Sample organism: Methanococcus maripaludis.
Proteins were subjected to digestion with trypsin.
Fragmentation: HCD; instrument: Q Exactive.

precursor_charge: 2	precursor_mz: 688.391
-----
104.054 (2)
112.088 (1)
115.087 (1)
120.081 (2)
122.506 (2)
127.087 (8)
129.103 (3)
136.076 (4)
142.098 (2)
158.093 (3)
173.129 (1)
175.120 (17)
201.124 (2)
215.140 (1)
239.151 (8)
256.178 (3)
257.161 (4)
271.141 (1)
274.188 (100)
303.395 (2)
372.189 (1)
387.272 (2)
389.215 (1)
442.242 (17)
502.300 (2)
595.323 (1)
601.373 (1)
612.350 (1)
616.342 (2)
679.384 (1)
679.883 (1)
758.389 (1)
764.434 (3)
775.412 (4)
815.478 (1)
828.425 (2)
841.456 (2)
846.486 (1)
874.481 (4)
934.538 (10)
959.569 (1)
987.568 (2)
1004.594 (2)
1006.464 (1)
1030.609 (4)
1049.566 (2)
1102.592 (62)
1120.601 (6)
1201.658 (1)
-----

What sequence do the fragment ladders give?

Neutral precursor mass: 1374.767 Da, from m/z 688.391 at charge 2+.

The y-ion series, read from the C-terminus, with a start of 19.018 (water plus a proton):
y1 175.120: +156.102 = R
y2 274.188: +99.068 = V
y3 389.215: +115.027 = D
y4 502.300: +113.085 = L/I
y5 601.373: +99.073 = V
y6 764.434: +163.061 = Y
y8 934.538: +170.104 = a gap that may be A + V, or G + L/I (this step gives no order)
y9 1049.566: +115.028 = D
y10 1120.601: +71.035 = A
Delta (MH+ - last y): 255.17 = a gap that may be R + V (this step gives no order)

The b series is read from the N-terminus and starts from a proton (1.007):
b2 256.178: +255.171 = a gap that may be R + V (this step gives no order)
b? 442.242: +186.064 = a gap that may be W, or A + D, or E + G (this step gives no order)
b? 612.350: +170.108 = a gap that may be A + V, or G + L/I (this step gives no order)
b? 775.412: +163.062 = Y
b? 874.481: +99.069 = V
b? 987.568: +113.087 = L/I
b? 1102.592: +115.024 = D
b? 1201.658: +99.066 = V
Delta mass, final b ion to full peptide (MH+ minus water): 156.11 = R

That gives [gap 255.171]AD[gap 170.108]YVLDVR; these steps do not settle the rest. L stands for leucine or isoleucine, which have the same mass.

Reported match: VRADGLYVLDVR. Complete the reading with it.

The gap of 255.171 is VR, calculated 255.170.
The gap of 170.108 is GL, calculated 170.106.
The whole peptide comes to 1374.762 Da, against 1374.767 measured.

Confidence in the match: high, 99%
Explained peaks: imm(R-NH3) (112.088), imm(Y) (136.076), y(1)-NH3 (158.093), y(1) (175.120), b(2)-NH3 (239.151), b(2) (256.178), y(2)-NH3 (257.161), y(2) (274.188), y(3)-NH3 (372.189), y(3) (389.215), b(4) (442.242), y(4) (502.300), b(6)-NH3 (595.323), y(5) (601.373), b(6) (612.350), p-H2O²⁺ (679.384), p-NH3²⁺ (679.883), b(7)-NH3 (758.389), y(6) (764.434), b(7) (775.412), a(8) (846.486), b(8) (874.481), y(8) (934.538), a(9) (959.569), b(9) (987.568), y(9) (1049.566), b(10) (1102.592), y(10) (1120.601), b(11) (1201.658)